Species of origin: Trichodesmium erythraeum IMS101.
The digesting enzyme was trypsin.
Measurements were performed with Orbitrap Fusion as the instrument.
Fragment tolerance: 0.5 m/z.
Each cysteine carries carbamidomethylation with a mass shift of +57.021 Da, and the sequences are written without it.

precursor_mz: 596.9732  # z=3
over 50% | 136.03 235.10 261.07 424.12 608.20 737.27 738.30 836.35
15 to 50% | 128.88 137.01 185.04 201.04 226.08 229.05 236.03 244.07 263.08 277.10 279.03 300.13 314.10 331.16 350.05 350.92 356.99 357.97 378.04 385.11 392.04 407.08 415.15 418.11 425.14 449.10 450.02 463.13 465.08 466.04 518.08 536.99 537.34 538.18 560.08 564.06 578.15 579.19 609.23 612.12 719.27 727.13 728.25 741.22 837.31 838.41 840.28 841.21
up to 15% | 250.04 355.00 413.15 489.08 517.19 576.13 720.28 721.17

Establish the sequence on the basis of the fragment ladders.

Converting the precursor at m/z 596.9732 (3+) to neutral mass gives 1787.898 Da.

With water plus a proton (19.018) as the starting point, the y ladder from the C-terminus reads:
y2 261.07: +242.05 = a gap that may be E + L/I, or K/Q + N (this step gives no order)
y3 424.12: +163.05 = Y
y4 537.34: +113.22 = L/I
y5 608.20: +70.86 = A
y6 737.27: +129.07 = E
y7 836.35: +99.08 = V
Taking the last y ion from MH+ leaves 952.56 = a stretch of undetermined residues

b ladder, read from the N-terminal end, beginning with a proton (1.007):
b2 263.08: +262.07 = a gap that may be D + F, or D + M(+15.99), or M + M, or V + Y (this step gives no order)
b3 378.04: +114.96 = D
b4 449.10: +71.06 = A
b5 612.12: +163.02 = Y
b6 727.13: +115.01 = D
b7 840.28: +113.15 = L/I

b 840.28 plus y 836.35 differs from the neutral mass plus two protons by 113.28 = L/I

So far the sequence reads [262.07]DAYDLLVEALY[242.05], with masses in place of the unread parts. L is written for L/I.

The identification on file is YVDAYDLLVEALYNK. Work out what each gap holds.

262.07: YV, 262.132 by calculation
242.05: NK, 242.138 by calculation
The peptide's calculated mass is 1787.898 Da.

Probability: 0.99
What each peak is: 136.03 = immonium Y; 235.10 = a2; 244.07 = y2-NH3; 261.07 = y2; 263.08 = b2; 350.05 = a3; 378.04 = b3; 407.08 = y3-NH3; 424.12 = y3; 425.14 = y3 isotope; 449.10 = b4; 537.34 = y4; 608.20 = y5; 609.23 = y5 isotope; 612.12 = b5; 719.27 = y6-H2O; 727.13 = b6; 728.25 = b6 isotope; 737.27 = y6; 738.30 = y6 isotope; 836.35 = y7; 837.31 = y7 isotope; 840.28 = b7